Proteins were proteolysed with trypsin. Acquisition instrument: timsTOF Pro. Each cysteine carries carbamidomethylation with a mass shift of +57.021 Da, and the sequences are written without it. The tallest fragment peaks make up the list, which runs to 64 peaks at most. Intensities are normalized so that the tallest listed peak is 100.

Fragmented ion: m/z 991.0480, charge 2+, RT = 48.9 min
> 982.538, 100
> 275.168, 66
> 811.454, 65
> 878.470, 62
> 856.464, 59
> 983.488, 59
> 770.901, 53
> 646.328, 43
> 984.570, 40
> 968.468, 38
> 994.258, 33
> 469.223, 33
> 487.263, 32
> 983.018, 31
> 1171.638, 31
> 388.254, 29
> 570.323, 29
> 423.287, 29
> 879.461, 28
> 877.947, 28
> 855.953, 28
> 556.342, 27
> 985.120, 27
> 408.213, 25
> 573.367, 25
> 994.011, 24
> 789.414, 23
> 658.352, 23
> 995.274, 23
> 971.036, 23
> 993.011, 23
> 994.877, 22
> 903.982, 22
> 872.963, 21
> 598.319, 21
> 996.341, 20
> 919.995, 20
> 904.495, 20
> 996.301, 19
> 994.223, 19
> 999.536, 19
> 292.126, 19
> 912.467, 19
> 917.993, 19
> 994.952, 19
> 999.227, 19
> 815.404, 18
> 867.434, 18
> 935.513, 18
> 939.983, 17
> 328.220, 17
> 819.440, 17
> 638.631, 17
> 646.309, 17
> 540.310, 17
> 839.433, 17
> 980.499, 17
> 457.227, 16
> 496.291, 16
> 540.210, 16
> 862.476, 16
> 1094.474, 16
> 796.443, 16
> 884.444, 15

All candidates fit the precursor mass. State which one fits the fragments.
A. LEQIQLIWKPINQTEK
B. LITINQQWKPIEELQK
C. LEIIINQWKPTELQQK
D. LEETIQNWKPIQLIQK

Chosen: B (LITINQQWKPIEELQK).

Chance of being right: 99%
Peak assignments: y2 at 275.168, b3 at 328.220, y3 at 388.254, b4-H2O at 423.287, internal PIEE at 469.223, y5 at 646.328, y12++ at 770.901, b7 at 811.454, y7-NH3 at 839.433, y7 at 856.464, b15++ at 917.993, b8-NH3 at 980.499, precursor-NH3++ at 982.538, y8 at 984.570